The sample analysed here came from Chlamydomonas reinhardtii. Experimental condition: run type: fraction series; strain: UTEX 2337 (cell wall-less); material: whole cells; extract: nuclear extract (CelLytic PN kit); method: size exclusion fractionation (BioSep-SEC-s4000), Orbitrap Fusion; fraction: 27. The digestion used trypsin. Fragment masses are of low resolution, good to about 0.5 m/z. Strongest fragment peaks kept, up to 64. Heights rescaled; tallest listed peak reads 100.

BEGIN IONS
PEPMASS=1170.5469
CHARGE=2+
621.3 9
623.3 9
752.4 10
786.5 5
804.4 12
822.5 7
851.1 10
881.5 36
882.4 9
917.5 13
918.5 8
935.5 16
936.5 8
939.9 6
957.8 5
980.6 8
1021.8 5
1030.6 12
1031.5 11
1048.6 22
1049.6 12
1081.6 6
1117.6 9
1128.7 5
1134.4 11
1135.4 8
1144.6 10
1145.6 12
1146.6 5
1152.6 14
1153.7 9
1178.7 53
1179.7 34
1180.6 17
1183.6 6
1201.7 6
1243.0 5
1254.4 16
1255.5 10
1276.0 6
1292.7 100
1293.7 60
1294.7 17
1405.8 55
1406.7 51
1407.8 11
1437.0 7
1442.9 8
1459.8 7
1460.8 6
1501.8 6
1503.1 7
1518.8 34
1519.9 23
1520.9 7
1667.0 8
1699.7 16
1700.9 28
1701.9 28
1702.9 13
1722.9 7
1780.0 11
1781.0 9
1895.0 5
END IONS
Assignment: VGMSADGGFIINPTVEEMETSR
Chance of being right: 99%
Calculated mass: 2339.0773 Da; Mass error: +0.8 ppm; Intensity explained: 73%; Precursor neutral mass: 2339.079 Da; Order not shown by the fragments: V1-A5, G8-F9, M18-R22
Fragment assignments: 623.3 y_5; 752.4 y_6; 804.4 b_9-H2O; 822.5 b_9; 881.5 y_7; 882.4 y_7 isotope; 917.5 b_10-H2O; 935.5 b_10; 936.5 b_10 isotope; 980.6 y_8; 1030.6 b_11-H2O; 1048.6 b_11; 1049.6 b_11 isotope; 1081.6 y_9; 1144.6 b_12-H2O; 1145.6 b_12-NH3; 1146.6 b_12-NH3 isotope; 1178.7 y_10; 1179.7 y_10 isotope; 1292.7 y_11; 1293.7 y_11 isotope; 1405.8 y_12; 1406.7 y_12 isotope; 1459.8 b_15; 1460.8 b_15 isotope; 1501.8 y_13-NH3; 1518.8 y_13; 1519.9 y_13 isotope; 1700.9 b_17-NH3; 1701.9 b_17-NH3 isotope; 1722.9 y_15; 1780.0 y_16; 1781.0 y_16 isotope; 1895.0 y_17